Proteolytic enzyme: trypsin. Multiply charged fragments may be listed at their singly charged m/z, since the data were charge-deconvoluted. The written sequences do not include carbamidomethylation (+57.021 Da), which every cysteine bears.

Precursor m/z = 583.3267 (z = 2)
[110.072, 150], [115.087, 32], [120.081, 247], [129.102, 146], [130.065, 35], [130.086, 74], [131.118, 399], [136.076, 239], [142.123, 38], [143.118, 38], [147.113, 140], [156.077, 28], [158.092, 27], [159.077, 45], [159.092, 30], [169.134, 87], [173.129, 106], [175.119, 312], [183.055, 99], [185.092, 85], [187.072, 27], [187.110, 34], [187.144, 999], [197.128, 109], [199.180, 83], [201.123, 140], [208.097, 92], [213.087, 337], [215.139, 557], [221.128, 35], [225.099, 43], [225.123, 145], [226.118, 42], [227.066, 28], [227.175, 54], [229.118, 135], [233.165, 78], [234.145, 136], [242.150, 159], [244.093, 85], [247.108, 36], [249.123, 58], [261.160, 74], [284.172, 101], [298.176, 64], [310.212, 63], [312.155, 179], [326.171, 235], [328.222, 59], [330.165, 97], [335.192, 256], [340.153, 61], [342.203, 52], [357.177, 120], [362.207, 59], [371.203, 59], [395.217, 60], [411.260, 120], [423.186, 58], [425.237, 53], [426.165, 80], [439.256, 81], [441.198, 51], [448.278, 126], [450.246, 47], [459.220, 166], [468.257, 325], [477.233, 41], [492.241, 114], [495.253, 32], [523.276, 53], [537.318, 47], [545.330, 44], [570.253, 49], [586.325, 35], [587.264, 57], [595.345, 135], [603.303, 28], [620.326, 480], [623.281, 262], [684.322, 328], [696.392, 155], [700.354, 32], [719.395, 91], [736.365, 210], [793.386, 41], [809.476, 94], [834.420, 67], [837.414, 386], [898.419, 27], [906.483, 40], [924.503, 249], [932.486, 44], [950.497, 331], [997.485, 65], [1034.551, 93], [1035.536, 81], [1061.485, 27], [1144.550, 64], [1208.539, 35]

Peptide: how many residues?
10 amino acid residues.

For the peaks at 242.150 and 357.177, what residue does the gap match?
Observed difference: 115.027. Matching residue: aspartate (D). Residue mass: 115.027.

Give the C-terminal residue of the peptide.
Lysine, written K.

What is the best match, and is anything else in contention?
LQDLTFLTSK
Confidence: 0.99

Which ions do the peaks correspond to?
120.08 [immonium F], 129.10 [y1-H2O], 130.09 [y1-NH3], 147.11 [y1], 225.12 [b2-NH3], 234.15 [y2], 242.15 [b2], 298.18 [y5++], 335.19 [y3], 340.15 [b3-NH3], 357.18 [b3], 448.28 [y4], 595.35 [y5], 696.39 [y6], 809.48 [y7], 924.50 [y8], 1034.55 [y9-H2O], 1035.54 [y9-NH3]

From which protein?
SFRICE_007904 (SFRICE_007904, A0A2H1VU82, Spodoptera frugiperda), residues 42 to 51; it is shared, with other genes numbering 1.

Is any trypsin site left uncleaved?
Zero.

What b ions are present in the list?
b2 and b3.